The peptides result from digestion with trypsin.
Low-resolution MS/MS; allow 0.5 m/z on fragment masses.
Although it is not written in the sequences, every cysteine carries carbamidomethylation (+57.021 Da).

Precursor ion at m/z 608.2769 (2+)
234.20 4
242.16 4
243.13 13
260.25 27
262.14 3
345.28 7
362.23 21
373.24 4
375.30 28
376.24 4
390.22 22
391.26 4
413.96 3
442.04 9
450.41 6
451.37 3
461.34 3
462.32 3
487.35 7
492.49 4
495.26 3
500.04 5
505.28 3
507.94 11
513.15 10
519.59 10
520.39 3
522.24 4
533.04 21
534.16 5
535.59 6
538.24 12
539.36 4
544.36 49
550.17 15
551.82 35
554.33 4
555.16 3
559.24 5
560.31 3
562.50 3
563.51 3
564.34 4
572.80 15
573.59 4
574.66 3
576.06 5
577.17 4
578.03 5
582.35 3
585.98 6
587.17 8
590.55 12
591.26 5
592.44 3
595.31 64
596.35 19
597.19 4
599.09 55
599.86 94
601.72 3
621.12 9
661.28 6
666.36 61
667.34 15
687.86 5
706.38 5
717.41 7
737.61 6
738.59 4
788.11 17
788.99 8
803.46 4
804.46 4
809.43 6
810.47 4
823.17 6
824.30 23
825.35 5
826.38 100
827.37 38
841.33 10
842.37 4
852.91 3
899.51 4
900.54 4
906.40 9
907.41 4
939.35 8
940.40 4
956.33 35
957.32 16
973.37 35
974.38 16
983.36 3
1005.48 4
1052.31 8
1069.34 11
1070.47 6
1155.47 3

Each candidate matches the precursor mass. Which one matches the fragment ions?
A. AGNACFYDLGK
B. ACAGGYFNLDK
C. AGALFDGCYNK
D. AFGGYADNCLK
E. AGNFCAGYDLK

E, peptide AGNFCAGYDLK.

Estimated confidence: 0.99
Matched peaks: y2-18 242.16, b3 243.13, y2 260.25, a4 362.23, b4-17 373.24, y3 375.30, y3 iso1 376.24, b4 390.22, b4 iso1 391.26, a5 522.24, y4 538.24, y4 iso1 539.36, y9(2+) 544.36, b5 550.17, y10(2+) 572.80, y5 595.31, y5 iso1 596.35, prec-18(2+) 599.09, b6 621.12, b7-17 661.28, y6 666.36, y6 iso1 667.34, y7-17 809.43, y7-17 iso1 810.47, b8-17 824.30, b8-17 iso1 825.35, y7 826.38, y7 iso1 827.37, b8 841.33, b8 iso1 842.37, b9-17 939.35, b9-17 iso1 940.40, b9 956.33, b9 iso1 957.32, y8 973.37, y8 iso1 974.38